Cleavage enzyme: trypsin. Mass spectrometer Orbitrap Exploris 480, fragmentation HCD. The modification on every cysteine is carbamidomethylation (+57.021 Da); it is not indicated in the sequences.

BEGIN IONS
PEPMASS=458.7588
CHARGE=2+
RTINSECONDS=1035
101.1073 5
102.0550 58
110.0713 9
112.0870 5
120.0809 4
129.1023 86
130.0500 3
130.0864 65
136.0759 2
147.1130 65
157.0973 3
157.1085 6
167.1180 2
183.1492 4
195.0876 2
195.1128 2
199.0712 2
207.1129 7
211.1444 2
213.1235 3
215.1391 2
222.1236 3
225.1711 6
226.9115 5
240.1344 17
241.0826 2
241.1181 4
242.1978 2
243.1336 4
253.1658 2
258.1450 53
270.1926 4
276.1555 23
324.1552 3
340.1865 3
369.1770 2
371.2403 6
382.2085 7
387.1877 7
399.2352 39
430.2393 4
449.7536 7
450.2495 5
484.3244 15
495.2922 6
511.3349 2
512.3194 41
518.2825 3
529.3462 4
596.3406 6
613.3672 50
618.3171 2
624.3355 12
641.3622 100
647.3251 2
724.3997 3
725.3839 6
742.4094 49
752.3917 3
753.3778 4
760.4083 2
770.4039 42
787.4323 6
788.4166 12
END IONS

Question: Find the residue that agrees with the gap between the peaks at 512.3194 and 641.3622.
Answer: A gap of 129.0428 fits glutamate (E), residue mass 129.0426.

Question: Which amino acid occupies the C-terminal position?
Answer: Lysine (K)

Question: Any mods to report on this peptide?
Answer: Negative.

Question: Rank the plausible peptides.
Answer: RLEIEEK
Assignment confidence: 0.98

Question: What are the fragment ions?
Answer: 101.1073 -> immonium K, 102.0550 -> immonium E, 112.0870 -> immonium R-NH3, 129.1023 -> y1-H2O, 130.0864 -> y1-NH3, 147.1130 -> y1, 215.1391 -> int(LE-CO), 242.1978 -> a2, 243.1336 -> int(LE), 253.1658 -> b2-NH3, 258.1450 -> y2-H2O, 270.1926 -> b2, 276.1555 -> y2, 371.2403 -> a3, 382.2085 -> b3-NH3, 387.1877 -> y3-H2O, 399.2352 -> b3, 449.7536 -> prec-H2O++, 450.2495 -> prec-NH3++, 484.3244 -> a4, 495.2922 -> b4-NH3, 512.3194 -> b4, 518.2825 -> y4, 613.3672 -> a5, 624.3355 -> b5-NH3, 641.3622 -> b5, 647.3251 -> y5, 742.4094 -> a6, 752.3917 -> b6-H2O, 753.3778 -> b6-NH3, 760.4083 -> y6, 770.4039 -> b6

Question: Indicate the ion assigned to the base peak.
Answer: m/z 641.3622 = b5; the first 5 residues (RLEIE), charge 1+.

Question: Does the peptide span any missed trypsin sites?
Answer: The missed-cleavage count is 1, with no cut after R1.